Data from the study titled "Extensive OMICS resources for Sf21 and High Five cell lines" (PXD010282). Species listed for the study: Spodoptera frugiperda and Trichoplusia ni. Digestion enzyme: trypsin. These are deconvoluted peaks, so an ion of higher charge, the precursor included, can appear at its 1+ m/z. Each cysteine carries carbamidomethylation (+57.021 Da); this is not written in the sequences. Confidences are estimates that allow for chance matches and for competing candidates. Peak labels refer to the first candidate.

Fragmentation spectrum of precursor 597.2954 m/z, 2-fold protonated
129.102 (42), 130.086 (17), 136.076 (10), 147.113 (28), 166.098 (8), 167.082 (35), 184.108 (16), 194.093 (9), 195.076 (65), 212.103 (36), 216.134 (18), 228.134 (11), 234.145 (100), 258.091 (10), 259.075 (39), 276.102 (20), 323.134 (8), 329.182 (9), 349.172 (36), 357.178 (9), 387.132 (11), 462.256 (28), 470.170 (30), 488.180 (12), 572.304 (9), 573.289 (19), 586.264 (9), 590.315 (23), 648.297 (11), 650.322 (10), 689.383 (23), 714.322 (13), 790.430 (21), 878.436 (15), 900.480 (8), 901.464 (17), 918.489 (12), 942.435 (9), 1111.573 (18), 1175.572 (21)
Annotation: 147.113 y1, 234.145 y2, 349.172 y3, 462.256 y4, 590.315 y5, 689.383 y6, 790.430 y7, 918.489 y8, 276.102 b2, 129.102 y1-18, 130.086 y1-17, 216.134 y2-18, 572.304 y5-18, 573.289 y5-17, 900.480 y8-18, 901.464 y8-17, 212.103 b2-64, 258.091 b2-18, 259.075 b2-17, 387.132 b3-17, 488.180 b4-17, 586.264 b5-18, 714.322 b6-18, 942.435 b8-18, 228.134 VQ internal, 329.182 QTV internal, 357.178 QLD internal
Sequences that fit: {"QM(ox)QTVQLDSK": "99%"}
Modified residues: oxidation on M2; Calculated monoisotopic mass: 1192.5758 Da; Explained intensity: 70%; Bond coverage: 8 of 9; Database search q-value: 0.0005; Order not shown by the fragments: Q1-M2